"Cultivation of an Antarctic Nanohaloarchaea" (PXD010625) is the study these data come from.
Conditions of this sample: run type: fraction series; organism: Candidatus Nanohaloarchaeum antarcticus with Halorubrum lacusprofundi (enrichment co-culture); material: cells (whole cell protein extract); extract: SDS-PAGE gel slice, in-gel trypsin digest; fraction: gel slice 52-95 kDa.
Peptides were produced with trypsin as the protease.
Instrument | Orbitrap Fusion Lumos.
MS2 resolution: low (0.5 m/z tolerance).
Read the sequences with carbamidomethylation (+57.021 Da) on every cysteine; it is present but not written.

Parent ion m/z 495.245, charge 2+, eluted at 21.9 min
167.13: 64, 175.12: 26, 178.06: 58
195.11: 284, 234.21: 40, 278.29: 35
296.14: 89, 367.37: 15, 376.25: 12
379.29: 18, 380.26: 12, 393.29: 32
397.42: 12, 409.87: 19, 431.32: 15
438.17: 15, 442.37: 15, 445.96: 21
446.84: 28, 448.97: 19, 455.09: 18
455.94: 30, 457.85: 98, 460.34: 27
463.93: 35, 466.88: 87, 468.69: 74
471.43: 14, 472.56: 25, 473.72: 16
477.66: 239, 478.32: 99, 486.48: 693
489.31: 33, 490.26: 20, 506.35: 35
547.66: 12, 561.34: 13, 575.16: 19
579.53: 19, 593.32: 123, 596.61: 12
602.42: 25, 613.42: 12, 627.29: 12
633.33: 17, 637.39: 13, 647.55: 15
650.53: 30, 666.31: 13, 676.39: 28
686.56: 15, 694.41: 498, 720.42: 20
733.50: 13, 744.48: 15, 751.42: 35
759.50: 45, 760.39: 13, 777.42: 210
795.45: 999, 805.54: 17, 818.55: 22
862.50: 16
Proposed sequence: GHTTSLSMR, probability 99%
Elemental formula: C39H68N14O14S
Calculated mass: 988.4760 Da
Intensity explained: 73%
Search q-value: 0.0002
Precursor neutral mass: 988.475 Da
Stretches of unproven order: S7-M8
Peaks accounted for:
- 167.13: a2+
- 175.12: y1+
- 178.06: b2-NH3+
- 195.11: b2+
- 278.29: b3-H2O+
- 296.14: b3+
- 393.29: y3+
- 457.85: y8-H2O++
- 466.88: y8++
- 486.48: precursor-H2O++
- 489.31: y4-NH3+
- 506.35: y4+
- 593.32: y5+
- 676.39: y6-H2O+
- 694.41: y6+
- 777.42: y7-H2O+
- 795.45: y7+